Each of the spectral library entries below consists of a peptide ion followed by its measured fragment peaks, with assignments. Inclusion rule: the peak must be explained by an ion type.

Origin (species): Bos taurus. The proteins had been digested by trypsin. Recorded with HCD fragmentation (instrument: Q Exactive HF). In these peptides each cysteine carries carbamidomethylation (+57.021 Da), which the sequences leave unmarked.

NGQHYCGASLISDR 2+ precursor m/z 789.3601
[110.071, 462] immonium H, [136.075, 218] immonium Y, [175.119, 750] y1, [216.100, 121] int(GAS), [300.126, 125] b3, [377.173, 219] y3, [409.195, 142] a4, [420.164, 145] b4-NH3
[437.189, 278] b4, [639.796, 524] y11++, [690.380, 122] y6, [695.312, 147] y12-NH3++, [732.343, 147] y13++, [780.843, 469] precursor-NH3++, [818.435, 403] y8, [978.468, 876] y9
[1141.528, 1000] y10, [1278.584, 346] y11
Confidence in the match: 99%